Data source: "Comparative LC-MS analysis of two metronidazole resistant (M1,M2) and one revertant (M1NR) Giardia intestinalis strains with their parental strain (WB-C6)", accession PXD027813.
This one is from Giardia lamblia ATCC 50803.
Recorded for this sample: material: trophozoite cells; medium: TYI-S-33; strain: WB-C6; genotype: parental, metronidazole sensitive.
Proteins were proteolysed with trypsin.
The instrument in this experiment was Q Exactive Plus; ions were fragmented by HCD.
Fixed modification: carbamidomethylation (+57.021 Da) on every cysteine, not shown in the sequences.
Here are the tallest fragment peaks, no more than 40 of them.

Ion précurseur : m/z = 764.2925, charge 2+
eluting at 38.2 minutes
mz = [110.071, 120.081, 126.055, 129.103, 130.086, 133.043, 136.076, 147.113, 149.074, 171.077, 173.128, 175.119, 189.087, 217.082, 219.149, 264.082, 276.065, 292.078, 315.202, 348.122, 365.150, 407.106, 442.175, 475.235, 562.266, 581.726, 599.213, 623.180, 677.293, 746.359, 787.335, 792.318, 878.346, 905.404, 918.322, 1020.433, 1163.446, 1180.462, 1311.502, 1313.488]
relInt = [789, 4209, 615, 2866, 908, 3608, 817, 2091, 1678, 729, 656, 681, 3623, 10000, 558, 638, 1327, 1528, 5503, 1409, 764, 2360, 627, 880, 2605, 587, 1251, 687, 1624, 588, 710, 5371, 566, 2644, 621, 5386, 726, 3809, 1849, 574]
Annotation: y1+ +K 147.113 | y3+ +PA 315.202 | y4+ +C 475.235 | y5+ +S 562.266 | y6+ +D 677.293 | y7+ +D 792.318 | y8+ +I 905.404 | y9+ +D 1020.433 | y10+ +C 1180.462 | y11+ +M 1311.502 | b2+ +SE 217.082 | b3+ +M 348.122 | b5+ +CD 623.180 | y1-H2O+ 129.103 | y1-NH3+ 130.086 | y10-H2O++ 581.726 | a2+ 189.087 | int. MC-CO 264.082 | int. CD 276.065 | int. MC 292.078 | int. MCD 407.106 | Imm-C(cam) 133.043
Peptide: SEMCDIDDSCPAK
Confidence: 0.99
Molecular formula: C58H94N16O26S3 | Bonds covered: 10 of 12 | From protein: Uncharacterized protein (GL50803_0014346, D3KIC1) | Residues: 927-939 | Observed mass: 1526.570 Da | Residues whose order the peaks leave open: S1-E2, P11-A12